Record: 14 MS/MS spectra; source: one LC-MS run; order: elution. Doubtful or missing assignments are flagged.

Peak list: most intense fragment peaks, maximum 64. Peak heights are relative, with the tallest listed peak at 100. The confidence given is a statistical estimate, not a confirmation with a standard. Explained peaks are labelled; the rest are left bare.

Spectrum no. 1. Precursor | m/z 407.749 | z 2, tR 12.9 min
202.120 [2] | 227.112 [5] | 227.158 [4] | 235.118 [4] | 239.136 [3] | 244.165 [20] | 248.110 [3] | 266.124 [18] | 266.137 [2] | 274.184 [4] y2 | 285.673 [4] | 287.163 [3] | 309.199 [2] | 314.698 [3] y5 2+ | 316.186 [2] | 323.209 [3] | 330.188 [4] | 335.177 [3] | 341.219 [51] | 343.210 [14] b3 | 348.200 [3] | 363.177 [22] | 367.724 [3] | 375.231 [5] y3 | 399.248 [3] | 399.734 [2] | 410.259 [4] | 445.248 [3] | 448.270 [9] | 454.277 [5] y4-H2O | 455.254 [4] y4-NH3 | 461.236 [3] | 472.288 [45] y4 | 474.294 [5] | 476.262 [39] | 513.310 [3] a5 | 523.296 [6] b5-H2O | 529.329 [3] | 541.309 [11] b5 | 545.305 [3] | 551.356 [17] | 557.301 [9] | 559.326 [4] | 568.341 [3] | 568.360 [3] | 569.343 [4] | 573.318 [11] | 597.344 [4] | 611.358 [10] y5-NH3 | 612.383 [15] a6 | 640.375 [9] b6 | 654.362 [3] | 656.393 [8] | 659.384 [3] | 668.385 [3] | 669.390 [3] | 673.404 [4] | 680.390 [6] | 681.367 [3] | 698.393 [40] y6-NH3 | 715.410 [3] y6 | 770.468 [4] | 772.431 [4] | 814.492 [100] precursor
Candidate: VSRPTVR
Match probability: 0.95
Modifications: none; Theoretical neutral mass: 813.4821 Da; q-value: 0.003; Taxon: Caulobacter vibrioides

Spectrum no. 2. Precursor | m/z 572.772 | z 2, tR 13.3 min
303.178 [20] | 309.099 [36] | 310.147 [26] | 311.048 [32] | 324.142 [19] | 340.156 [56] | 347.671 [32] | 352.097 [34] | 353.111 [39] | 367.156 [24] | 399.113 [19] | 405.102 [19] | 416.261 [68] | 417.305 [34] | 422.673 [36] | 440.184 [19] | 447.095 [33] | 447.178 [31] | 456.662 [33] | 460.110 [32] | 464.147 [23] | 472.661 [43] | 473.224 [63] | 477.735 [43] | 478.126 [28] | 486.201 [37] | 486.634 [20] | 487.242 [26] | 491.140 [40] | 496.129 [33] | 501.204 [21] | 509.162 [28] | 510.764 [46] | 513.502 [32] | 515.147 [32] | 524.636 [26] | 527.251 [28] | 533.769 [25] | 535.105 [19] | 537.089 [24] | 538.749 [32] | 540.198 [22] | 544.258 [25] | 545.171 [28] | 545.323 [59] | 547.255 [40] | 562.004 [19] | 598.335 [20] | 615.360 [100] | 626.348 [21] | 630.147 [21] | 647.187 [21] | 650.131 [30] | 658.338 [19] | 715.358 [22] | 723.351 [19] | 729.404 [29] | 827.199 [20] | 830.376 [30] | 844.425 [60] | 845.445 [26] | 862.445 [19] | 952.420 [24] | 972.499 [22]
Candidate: no confident match

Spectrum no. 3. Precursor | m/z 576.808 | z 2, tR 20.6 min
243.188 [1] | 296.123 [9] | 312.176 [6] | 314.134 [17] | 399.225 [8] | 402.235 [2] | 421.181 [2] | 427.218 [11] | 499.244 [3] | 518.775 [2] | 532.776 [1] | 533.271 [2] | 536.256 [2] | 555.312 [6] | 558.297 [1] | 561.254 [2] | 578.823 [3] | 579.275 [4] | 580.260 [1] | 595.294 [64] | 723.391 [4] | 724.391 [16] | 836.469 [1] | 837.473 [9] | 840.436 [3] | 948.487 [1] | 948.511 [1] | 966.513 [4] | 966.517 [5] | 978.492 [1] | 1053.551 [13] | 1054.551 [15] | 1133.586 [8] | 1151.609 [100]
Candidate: no peptide assigned

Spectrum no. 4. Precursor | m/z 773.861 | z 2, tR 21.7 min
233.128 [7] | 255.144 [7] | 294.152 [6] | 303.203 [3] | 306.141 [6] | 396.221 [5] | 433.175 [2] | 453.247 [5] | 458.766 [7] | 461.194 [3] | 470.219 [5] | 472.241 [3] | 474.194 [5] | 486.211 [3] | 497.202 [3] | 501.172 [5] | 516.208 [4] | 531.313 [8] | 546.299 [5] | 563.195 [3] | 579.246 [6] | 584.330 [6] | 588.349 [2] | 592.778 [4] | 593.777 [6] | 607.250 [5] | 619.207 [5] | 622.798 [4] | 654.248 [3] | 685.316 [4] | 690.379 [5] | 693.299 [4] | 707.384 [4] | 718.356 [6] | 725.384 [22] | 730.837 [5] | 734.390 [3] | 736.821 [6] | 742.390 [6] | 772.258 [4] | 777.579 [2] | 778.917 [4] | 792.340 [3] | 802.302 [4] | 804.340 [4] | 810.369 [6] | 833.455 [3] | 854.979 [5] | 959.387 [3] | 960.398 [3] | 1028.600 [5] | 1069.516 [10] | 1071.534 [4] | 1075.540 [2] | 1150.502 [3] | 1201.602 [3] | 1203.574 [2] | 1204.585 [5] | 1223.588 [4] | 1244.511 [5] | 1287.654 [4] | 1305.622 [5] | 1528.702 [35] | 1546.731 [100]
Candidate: unassigned

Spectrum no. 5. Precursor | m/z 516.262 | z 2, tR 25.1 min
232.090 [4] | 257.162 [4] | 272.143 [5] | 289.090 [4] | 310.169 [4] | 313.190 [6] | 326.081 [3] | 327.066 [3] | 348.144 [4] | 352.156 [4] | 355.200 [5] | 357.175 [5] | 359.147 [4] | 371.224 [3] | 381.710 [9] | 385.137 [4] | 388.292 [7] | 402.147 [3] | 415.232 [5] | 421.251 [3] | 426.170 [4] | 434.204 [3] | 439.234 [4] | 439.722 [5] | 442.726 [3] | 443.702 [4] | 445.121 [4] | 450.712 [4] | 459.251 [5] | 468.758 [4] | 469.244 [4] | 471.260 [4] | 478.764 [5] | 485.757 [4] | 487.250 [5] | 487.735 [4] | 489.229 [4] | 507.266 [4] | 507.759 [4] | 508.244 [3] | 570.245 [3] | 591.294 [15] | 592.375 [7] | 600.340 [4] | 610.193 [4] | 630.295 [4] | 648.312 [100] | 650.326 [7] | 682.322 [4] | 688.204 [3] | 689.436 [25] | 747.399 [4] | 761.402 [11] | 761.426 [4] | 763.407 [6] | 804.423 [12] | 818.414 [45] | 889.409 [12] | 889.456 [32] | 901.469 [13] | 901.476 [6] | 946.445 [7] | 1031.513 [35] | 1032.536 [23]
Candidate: unidentified

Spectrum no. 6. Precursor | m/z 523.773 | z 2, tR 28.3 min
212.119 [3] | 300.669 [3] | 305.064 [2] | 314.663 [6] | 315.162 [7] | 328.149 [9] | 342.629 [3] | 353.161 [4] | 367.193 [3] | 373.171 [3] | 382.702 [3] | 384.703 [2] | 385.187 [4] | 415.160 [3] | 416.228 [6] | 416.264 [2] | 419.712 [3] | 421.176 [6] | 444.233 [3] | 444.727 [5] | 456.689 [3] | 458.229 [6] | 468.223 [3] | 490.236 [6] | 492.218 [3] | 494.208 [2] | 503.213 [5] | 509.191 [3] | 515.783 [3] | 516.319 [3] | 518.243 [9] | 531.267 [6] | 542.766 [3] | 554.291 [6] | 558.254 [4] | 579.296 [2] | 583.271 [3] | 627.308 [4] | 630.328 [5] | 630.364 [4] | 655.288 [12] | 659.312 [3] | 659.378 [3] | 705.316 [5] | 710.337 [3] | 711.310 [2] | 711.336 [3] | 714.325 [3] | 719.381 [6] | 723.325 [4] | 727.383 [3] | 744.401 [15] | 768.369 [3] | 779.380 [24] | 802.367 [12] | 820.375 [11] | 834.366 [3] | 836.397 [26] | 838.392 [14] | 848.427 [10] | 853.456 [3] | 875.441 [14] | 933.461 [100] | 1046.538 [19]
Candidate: unknown

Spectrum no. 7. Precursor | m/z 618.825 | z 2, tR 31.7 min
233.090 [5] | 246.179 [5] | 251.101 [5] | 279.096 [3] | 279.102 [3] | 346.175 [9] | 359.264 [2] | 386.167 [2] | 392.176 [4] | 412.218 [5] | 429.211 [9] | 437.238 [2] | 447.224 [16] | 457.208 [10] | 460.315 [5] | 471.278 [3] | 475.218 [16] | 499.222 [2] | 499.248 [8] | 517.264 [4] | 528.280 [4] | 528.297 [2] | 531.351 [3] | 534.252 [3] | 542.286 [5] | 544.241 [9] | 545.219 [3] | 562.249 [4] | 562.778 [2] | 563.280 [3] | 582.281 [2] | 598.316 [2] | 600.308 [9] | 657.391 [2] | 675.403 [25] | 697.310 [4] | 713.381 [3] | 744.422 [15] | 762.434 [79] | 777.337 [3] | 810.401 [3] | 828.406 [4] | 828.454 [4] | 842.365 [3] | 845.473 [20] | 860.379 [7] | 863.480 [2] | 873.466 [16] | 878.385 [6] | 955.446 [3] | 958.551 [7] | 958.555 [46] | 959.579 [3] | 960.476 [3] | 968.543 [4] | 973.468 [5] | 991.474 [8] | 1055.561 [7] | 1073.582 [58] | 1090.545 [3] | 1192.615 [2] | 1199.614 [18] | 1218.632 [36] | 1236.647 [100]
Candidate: unidentified

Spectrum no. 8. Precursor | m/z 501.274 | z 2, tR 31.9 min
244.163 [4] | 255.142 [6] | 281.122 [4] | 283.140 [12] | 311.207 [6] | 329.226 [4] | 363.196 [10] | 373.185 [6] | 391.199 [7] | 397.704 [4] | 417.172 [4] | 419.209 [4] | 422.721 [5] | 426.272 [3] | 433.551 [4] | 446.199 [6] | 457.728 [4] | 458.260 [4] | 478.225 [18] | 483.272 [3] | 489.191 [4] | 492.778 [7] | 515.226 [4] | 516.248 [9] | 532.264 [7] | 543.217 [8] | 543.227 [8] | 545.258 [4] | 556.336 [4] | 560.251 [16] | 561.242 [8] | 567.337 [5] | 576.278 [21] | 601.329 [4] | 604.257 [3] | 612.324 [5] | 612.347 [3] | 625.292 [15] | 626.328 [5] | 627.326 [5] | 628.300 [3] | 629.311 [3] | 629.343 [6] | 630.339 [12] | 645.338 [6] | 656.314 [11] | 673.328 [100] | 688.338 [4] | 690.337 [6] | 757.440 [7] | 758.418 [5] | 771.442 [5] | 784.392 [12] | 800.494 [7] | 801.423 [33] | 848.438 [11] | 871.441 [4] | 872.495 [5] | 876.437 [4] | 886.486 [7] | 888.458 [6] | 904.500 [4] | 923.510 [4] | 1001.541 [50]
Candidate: no peptide assigned

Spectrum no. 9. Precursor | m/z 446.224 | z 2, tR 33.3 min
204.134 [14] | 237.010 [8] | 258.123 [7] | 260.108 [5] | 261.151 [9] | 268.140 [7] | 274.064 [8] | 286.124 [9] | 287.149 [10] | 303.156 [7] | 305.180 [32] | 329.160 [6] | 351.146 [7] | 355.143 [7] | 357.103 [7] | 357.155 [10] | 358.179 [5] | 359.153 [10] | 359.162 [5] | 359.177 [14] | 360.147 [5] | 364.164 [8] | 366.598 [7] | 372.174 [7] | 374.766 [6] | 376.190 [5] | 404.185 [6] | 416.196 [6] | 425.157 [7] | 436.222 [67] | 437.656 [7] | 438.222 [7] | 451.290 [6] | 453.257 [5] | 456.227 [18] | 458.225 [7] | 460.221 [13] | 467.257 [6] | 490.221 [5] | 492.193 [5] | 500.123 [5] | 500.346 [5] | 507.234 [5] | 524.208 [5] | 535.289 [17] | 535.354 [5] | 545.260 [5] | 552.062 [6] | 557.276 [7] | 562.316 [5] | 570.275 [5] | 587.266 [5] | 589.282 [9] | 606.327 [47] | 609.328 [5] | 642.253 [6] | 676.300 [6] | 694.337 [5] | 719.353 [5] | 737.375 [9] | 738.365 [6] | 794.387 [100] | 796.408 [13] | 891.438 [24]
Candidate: no confident match

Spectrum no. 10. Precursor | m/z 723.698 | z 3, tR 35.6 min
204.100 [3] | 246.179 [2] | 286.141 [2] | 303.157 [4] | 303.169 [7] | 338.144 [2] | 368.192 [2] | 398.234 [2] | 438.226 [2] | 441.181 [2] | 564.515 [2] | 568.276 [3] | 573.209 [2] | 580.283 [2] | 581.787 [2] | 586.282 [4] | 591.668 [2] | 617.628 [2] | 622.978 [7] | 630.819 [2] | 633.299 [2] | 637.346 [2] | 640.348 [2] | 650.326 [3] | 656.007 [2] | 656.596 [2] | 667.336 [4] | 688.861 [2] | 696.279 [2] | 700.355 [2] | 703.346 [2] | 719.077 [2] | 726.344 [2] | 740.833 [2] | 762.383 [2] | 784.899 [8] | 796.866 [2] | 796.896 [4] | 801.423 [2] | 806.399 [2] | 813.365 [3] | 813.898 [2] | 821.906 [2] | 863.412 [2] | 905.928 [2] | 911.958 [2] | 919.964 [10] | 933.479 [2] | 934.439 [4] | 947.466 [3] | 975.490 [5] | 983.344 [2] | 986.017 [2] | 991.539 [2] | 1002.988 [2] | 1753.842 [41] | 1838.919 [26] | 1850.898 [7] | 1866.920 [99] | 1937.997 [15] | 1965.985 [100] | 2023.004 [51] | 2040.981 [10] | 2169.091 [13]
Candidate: unknown

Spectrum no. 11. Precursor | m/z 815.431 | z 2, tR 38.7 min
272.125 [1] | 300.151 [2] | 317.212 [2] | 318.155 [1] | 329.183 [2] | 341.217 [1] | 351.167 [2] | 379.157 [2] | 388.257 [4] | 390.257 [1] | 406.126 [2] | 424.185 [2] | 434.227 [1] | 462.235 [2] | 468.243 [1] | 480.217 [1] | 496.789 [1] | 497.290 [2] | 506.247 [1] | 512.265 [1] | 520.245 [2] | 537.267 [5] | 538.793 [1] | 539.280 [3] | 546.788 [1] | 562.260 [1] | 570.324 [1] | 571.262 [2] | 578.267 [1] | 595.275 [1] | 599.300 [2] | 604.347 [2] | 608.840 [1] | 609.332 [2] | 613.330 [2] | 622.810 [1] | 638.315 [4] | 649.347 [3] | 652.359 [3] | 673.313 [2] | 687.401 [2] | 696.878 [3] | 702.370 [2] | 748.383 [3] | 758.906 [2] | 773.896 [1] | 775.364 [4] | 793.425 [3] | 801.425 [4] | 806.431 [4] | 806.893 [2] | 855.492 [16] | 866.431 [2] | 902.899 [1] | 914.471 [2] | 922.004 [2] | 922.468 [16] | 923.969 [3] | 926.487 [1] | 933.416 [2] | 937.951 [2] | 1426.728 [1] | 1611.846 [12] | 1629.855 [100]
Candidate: none found

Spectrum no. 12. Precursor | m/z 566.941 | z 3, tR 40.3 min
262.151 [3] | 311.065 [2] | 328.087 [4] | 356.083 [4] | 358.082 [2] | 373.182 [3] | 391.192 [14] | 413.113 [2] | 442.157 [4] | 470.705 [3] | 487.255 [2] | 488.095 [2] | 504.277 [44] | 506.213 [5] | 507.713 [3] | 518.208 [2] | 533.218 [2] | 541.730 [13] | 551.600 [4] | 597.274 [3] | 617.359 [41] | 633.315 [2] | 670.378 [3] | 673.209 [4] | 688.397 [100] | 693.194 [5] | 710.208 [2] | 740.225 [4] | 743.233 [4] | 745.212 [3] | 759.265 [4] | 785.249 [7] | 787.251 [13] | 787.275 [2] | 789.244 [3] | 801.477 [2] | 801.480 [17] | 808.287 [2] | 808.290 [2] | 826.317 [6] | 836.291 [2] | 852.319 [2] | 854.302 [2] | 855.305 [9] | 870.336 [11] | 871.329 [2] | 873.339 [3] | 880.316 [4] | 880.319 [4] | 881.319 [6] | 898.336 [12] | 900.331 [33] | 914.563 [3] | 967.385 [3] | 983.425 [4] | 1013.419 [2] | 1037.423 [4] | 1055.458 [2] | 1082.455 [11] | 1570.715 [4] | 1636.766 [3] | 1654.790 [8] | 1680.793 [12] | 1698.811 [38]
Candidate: no peptide assigned

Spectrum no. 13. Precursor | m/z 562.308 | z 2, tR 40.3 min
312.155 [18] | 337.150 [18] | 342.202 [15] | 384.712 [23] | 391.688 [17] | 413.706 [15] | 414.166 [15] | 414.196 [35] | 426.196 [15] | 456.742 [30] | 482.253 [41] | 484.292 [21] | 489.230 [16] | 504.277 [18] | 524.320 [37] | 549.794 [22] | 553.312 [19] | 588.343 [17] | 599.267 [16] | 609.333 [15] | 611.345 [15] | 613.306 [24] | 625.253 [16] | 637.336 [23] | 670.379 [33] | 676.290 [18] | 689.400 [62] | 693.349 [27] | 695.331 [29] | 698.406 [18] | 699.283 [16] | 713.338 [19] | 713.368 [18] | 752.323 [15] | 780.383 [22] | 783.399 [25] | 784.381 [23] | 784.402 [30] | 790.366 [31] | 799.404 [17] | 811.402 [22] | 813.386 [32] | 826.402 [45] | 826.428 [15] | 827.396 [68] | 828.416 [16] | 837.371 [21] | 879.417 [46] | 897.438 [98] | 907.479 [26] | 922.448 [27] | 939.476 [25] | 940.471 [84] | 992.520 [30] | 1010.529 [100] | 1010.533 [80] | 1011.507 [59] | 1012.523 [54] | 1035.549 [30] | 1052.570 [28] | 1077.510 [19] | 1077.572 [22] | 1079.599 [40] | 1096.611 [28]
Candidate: unassigned

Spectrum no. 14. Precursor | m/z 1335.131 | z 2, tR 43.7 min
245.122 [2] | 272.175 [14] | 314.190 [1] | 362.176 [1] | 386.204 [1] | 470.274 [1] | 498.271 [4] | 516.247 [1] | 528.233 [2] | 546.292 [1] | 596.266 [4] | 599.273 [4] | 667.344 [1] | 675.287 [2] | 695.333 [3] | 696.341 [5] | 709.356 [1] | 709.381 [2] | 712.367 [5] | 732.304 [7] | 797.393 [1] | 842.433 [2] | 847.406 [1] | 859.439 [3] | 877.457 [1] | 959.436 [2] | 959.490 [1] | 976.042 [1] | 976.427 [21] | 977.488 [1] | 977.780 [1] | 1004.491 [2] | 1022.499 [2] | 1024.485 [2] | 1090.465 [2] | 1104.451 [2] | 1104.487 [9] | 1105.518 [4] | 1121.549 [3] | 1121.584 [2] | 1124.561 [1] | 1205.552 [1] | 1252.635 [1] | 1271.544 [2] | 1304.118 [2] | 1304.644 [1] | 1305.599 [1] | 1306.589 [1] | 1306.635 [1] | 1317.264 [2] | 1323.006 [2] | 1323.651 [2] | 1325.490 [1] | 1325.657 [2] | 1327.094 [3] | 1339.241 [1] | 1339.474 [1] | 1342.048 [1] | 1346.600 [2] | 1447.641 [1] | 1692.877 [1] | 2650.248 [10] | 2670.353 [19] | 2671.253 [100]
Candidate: no confident match
Several fragments fit a peptide of similar m/z: QGQALDVFYVQDVTGAPFGC[Carbamidomethyl]ENPR (2+), giving b5 498.271, y5 675.287, b7 712.367, y6 732.304, y8 976.427, b9 1022.499, y10 1104.487

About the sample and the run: The analysed material came from Caulobacter vibrioides NA1000. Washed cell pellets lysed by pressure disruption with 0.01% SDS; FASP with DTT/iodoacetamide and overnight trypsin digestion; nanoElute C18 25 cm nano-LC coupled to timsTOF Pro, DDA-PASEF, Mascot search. Conditions of this sample: strain: NA1000; material: whole cells. Proteolysis: trypsin. MS instrument: timsTOF Pro.